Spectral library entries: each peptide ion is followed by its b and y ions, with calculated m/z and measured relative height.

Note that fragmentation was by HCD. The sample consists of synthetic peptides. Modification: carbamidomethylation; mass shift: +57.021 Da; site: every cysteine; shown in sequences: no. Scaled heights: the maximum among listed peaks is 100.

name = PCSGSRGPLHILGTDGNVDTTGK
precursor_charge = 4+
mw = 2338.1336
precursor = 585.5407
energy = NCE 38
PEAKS
(147.113 27.8) <y1>, (204.134 18.8) <y2>
(258.091 13.4) <b2>, (305.182 18.3) <y3>
(350.503 17.7) <b10^3>, (351.653 4.4) <b7^2>
(406.230 21.4) <y4>, (456.721 25.9) <b9^2>
(521.257 35.9) <y5>, (525.251 100.0) <b10^2>
(581.793 15.3) <b11^2>, (620.325 15.9) <y6>
(638.335 10.8) <b12^2>, (734.368 8.2) <y7>
(791.389 13.1) <y8>, (860.415 7.6) <b17^2>
(906.416 8.3) <y9>, (912.436 27.9) <b9>
(1049.495 8.0) <b10>, (1064.485 8.7) <y11>
END

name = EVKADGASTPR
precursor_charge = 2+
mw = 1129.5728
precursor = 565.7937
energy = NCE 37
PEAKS
(272.172 11.4) <y2>, (451.738 61.1) <y9^2>
(460.251 14.7) <y4>, (588.310 85.4) <y6>
(703.337 61.3) <y7>, (774.374 100.0) <y8>
(902.469 35.7) <y9>
END

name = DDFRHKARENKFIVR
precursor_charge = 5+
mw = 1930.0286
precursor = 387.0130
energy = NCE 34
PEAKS
(137.597 0.5) <y2^2>, (175.119 54.6) <y1>
(194.139 2.7) <y3^2>, (231.061 4.2) <b2>
(267.619 0.7) <b4^2>, (267.674 3.9) <y4^2>
(274.187 100.0) <y2>, (331.721 0.9) <y5^2>
(336.148 1.2) <b5^2>, (385.860 1.8) <b9^3>
(387.271 82.7) <y3>, (388.742 0.7) <y6^2>
(400.196 3.8) <b6^2>, (420.923 1.9) <y10^3>
(466.573 6.1) <b11^3>, (515.595 2.2) <b12^3>
(518.643 0.6) <y12^3>, (531.314 0.5) <y8^2>
(534.231 1.9) <b4>, (534.340 14.4) <y4>
(566.833 5.0) <y9^2>, (578.286 2.0) <b9^2>
(586.313 2.2) <b14^3>, (630.880 2.1) <y10^2>
(635.308 2.2) <b10^2>, (662.435 0.7) <y5>
(671.290 0.7) <b5>, (699.355 2.3) <b11^2>
(905.520 0.3) <y7>
END

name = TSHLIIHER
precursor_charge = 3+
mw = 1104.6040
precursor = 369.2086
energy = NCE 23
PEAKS
(175.119 18.0) <y1>, (189.087 30.5) <b2>
(221.114 35.5) <y3^2>, (277.656 18.3) <y4^2>
(304.162 36.4) <y2>, (326.146 18.0) <b3>
(334.198 11.7) <y5^2>, (390.740 40.5) <y6^2>
(401.732 3.6) <b7^2>, (439.230 21.9) <b4>
(441.220 77.8) <y3>, (459.269 100.0) <y7^2>
(466.253 5.2) <b8^2>, (502.785 40.2) <y8^2>
(552.314 29.9) <b5>, (554.305 44.1) <y4>
(665.398 6.1) <b6>, (667.389 33.1) <y5>
(780.473 18.9) <y6>
END